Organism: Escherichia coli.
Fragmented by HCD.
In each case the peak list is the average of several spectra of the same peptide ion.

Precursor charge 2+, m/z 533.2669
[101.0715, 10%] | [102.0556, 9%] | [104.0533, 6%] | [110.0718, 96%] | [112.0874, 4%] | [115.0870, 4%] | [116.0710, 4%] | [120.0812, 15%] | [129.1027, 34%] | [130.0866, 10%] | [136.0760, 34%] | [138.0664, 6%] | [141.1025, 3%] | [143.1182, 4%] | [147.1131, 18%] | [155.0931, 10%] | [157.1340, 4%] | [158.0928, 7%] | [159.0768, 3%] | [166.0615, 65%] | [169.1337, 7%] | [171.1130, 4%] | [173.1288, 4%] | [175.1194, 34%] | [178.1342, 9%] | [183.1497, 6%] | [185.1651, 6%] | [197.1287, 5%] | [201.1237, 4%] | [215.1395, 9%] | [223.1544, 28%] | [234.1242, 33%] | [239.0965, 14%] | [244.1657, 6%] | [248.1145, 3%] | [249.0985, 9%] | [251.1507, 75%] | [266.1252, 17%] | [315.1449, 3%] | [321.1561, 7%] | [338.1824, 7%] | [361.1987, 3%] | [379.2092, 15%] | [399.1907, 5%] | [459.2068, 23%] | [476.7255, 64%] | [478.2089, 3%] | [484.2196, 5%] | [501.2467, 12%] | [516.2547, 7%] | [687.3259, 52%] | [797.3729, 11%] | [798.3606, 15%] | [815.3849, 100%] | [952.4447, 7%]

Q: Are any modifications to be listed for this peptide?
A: No, nothing to report.

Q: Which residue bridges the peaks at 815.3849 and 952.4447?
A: The spacing comes out at 137.0598. That corresponds to histidine (H), residue mass 137.0589.

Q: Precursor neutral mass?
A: The calculation (m/z − 1.00728) × 2 returns 1064.519 Da.

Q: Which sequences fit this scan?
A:
#1 IHQWYYR - high

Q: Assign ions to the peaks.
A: 175.1194 = y1+, 338.1824 = y2+, 501.2467 = y3+, 687.3259 = y4+, 815.3849 = y5+, 952.4447 = y6+, 476.7255 = y6++, 251.1507 = b2+, 379.2092 = b3+, 158.0928 = y1-NH3+, 321.1561 = y2-NH3+, 484.2196 = y3-NH3+, 798.3606 = y5-NH3+, 361.1987 = b3-H2O+, 223.1544 = a2+, 266.1252 = HQ internal, 315.1449 = QW internal, 478.2089 = QWY internal, 101.0715 = immonium Q, 110.0718 = immonium H, 112.0874 = immonium R-NH3, 136.0760 = immonium Y